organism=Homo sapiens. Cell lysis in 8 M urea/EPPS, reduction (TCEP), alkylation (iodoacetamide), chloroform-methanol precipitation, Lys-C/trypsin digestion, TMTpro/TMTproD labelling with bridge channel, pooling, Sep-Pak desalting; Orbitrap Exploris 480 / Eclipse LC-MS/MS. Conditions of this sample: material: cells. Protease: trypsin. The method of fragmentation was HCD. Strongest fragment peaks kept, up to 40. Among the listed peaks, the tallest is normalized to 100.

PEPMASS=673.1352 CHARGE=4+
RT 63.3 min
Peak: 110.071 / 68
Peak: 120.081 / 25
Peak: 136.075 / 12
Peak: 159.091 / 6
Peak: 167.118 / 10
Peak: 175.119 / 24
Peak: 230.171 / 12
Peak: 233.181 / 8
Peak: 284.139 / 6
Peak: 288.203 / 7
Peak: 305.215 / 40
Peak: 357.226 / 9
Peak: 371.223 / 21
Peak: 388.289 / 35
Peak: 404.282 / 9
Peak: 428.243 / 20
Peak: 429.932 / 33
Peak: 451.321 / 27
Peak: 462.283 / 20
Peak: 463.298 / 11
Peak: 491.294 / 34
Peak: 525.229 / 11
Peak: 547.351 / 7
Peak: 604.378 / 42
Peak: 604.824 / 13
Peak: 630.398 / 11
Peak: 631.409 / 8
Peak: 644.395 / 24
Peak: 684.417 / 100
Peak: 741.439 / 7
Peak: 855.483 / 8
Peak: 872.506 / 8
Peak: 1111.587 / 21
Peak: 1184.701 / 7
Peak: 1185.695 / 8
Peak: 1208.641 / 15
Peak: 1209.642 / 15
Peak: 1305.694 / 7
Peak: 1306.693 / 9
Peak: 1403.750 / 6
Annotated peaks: 175.119 (y1), 288.203 (y2), 684.417 (y5), 1111.587 (y9), 1208.641 (y10), 604.824 (y10^2), 1305.694 (y11), 491.294 (b1), 604.378 (b2), 741.439 (b3), 371.223 (b3^2), 855.483 (b4), 428.243 (b4^2), 644.395 (b5^2), 429.932 (b5^3), 462.283 (b6^3), 463.298 (a1), 284.139 (PW internal), 525.229 (PPNTD internal), 547.351 (NK(tmtpro) internal), 110.071 (imm. H), 159.091 (imm. W), 305.215 (intact tag), 1209.642 (y10 iso1), 1306.693 (y11 iso1)
Matches:
#1 (tmtpro)-WIHNK(tmtpro)PPPPNTDPWLLR - 0.99
Modified residues: a TMTpro tag on the N-terminus and a TMTpro tag on K5 | Elemental formula: C115[13C]14H195N29[15N]4O29 | Theoretical neutral mass: 2688.5150 Da | Error: -1.2 ppm | Explained intensity: 75% | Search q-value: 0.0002 | Source protein: Meiosis regulator and mRNA stability factor 1 (MARF1, Q9Y4F3) | Organism: Homo sapiens | Stretches of unproven order: P9-D12, P13-L15